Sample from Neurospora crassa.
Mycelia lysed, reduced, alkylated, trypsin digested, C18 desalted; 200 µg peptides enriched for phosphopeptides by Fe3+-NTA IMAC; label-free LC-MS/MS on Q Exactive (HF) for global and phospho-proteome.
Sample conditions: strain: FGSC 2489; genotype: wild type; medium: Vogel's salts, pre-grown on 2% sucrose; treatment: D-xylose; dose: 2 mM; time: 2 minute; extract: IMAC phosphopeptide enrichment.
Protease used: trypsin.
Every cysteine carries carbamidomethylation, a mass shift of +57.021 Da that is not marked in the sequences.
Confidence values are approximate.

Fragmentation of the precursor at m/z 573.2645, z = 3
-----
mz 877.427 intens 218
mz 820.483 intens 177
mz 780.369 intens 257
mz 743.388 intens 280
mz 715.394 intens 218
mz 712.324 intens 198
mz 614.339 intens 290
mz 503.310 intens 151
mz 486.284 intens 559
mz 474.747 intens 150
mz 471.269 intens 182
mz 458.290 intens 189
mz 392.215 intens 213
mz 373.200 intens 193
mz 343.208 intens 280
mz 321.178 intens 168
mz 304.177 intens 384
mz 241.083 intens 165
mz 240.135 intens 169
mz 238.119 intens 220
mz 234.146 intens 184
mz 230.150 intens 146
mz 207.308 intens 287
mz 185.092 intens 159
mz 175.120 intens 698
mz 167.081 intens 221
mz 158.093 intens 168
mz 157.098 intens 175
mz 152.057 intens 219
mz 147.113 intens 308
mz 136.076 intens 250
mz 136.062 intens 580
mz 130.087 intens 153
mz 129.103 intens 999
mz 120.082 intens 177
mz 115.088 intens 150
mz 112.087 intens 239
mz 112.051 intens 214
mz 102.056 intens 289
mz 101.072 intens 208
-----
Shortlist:
- RFS[Phospho]IQEPSATEASSK: high
PTMs: phosphorylation on S3
Elemental formula: C69H113N20O29P
Monoisotopic mass: 1716.7720 Da
Mass error: -0.2 ppm
Matched intensity: 51%
Backbone bonds with an ion: 8 of 14
Species: Neurospora crassa
Observed mass: 1716.772 Da
Residues the ladder does not order: R1-F2, S3-Q5, S8-E11
Peak identities:
mz,ion
147.113,y1
234.146,y2
321.178,y3
392.215,y4
780.369,y8
877.427,y9
304.177,b2
712.324,b5
129.103,y1-18
130.087,y1-17
373.200,b3-98
486.284,b4-98
614.339,b5-98
743.388,b6-98
101.072,Q immonium
102.056,E immonium
112.087,R-17 immonium
120.082,F immonium